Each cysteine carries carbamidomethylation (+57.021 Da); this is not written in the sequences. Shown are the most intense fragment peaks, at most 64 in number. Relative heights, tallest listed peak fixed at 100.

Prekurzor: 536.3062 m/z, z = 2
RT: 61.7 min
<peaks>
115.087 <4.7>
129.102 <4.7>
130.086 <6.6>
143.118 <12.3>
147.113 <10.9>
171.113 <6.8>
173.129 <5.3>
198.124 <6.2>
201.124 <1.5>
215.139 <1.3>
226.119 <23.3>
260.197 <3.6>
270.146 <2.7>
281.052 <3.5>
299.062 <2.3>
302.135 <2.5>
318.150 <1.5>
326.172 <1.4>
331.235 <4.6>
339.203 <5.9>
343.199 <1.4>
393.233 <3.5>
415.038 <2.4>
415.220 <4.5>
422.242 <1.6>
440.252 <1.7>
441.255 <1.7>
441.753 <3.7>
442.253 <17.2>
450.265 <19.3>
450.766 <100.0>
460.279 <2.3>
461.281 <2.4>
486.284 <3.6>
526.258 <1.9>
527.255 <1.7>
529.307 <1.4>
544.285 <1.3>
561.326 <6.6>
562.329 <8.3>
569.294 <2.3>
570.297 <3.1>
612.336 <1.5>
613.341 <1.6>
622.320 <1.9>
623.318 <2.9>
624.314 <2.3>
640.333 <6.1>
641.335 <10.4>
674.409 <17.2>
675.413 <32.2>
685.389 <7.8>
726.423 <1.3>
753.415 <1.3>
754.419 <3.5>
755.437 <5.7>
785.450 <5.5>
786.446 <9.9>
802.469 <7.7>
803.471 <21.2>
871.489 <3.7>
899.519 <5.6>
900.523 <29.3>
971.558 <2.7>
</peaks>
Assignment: SISVPVGEGVK (prob. 90%)
PTMs: none | Elemental formula: C47H82N12O16 | Calculated mass: 1070.5972 Da | Mass error: +0.6 ppm | Intensity explained: 10% | Cleavages seen: 3 of 10 | Source protein: ATP synthase subunit beta (atpD, P9WPU5) | Taxon: Mycobacterium tuberculosis | Residues whose order the peaks leave open: S1-I2, S3-V4, P5-V10
Annotated peaks: 147.113 y1; 685.389 y7; 130.086 y1-NH3; 173.129 a2; 129.102 y1-H2O; 415.220 y4-NH3; 871.489 y9; 270.146 b3-H2O; 201.124 b2; 343.199 y7++
Probably co-isolated: VAPQLTEAIK (2+), giving 171.113 b2; 260.197 y2; 331.235 y3; 460.279 y4; 561.326 y5; 674.409 y6; 802.469 y7; 899.519 y8

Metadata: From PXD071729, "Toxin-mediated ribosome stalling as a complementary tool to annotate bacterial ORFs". Sample origin: Mycobacterium tuberculosis H37Rv. Proteins were proteolysed with trypsin. What were the spectra measured on? Orbitrap Eclipse.